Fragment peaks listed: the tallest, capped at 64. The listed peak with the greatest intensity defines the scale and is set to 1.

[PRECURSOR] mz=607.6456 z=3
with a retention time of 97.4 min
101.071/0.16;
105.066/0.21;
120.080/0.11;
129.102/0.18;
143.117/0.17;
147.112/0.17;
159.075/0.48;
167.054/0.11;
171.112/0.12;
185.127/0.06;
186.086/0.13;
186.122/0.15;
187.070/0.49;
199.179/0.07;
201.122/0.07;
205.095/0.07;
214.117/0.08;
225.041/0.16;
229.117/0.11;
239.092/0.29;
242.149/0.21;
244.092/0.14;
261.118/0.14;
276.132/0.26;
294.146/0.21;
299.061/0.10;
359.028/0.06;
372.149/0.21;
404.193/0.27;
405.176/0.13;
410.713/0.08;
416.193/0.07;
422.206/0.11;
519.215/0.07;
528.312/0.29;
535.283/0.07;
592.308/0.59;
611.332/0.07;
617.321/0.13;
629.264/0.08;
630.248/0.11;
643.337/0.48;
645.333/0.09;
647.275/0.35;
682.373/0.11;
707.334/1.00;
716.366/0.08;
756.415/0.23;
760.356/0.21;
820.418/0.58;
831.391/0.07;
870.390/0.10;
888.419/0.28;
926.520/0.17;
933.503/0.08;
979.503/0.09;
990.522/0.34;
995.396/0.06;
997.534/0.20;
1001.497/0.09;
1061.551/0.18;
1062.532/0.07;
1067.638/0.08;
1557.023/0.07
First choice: DAGQFGAIAGLLDGLQM[Oxidation]K
Match confidence: confident, 99%
Close rivals: nothing close
Elemental formula: C79H129N21O26S
Mass error: +0.6 ppm
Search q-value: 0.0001
Observed mass: 1819.915 Da
Residues the ladder does not order: D1-A2, G6-A7
Ion assignments:
101.071/0.16 (imm Q);
105.066/0.21 (none);
120.080/0.11 (imm F);
129.102/0.18 (y1-H2O);
143.117/0.17 (internal GL-CO);
147.112/0.17 (y1);
159.075/0.48 (a2);
167.054/0.11 (none);
171.112/0.12 (internal GL);
185.127/0.06 (internal AI);
186.086/0.13 (internal GQ);
186.122/0.15 (none);
187.070/0.49 (b2);
199.179/0.07 (none);
201.122/0.07 (internal LD-CO);
205.095/0.07 (internal FG);
214.117/0.08 (none);
225.041/0.16 (none);
229.117/0.11 (internal LD);
239.092/0.29 (none);
242.149/0.21 (internal LQ);
244.092/0.14 (b3);
261.118/0.14 (none);
276.132/0.26 (internal QF);
294.146/0.21 (y2);
299.061/0.10 (none);
359.028/0.06 (none);
372.149/0.21 (b4);
404.193/0.27 (y3-H2O);
405.176/0.13 (y3-NH3);
410.713/0.08 (y7^2);
416.193/0.07 (none);
422.206/0.11 (y3);
519.215/0.07 (b5);
528.312/0.29 (y5-CH4SO);
535.283/0.07 (y4);
592.308/0.59 (y5);
611.332/0.07 (none);
617.321/0.13 (none);
629.264/0.08 (b7-H2O);
630.248/0.11 (b7-NH3);
643.337/0.48 (y13-NH3^2);
645.333/0.09 (none);
647.275/0.35 (b7);
682.373/0.11 (none);
707.334/1.00 (y6);
716.366/0.08 (none);
756.415/0.23 (y7-CH4SO);
760.356/0.21 (b8);
820.418/0.58 (y7);
831.391/0.07 (b9);
870.390/0.10 (none);
888.419/0.28 (b10);
926.520/0.17 (y9-CH4SO);
933.503/0.08 (y8);
979.503/0.09 (none);
990.522/0.34 (y9);
995.396/0.06 (none);
997.534/0.20 (none);
1001.497/0.09 (b11);
1061.551/0.18 (y10);
1062.532/0.07 (none);
1067.638/0.08 (none);
1557.023/0.07 (none)

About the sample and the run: Taxon: Marchantia polymorpha. Experimental condition: run type: fraction series; material: thallus with rhizoids; pooled conditions: Tak-1, Tak-2, Mpfer-1, Mpmri-1; extract: strong cation exchange fractionation; fraction: SCX fraction 5. The protease here was trypsin. The peptide ions were fragmented by HCD; the mass spectrometer was Q Exactive Plus.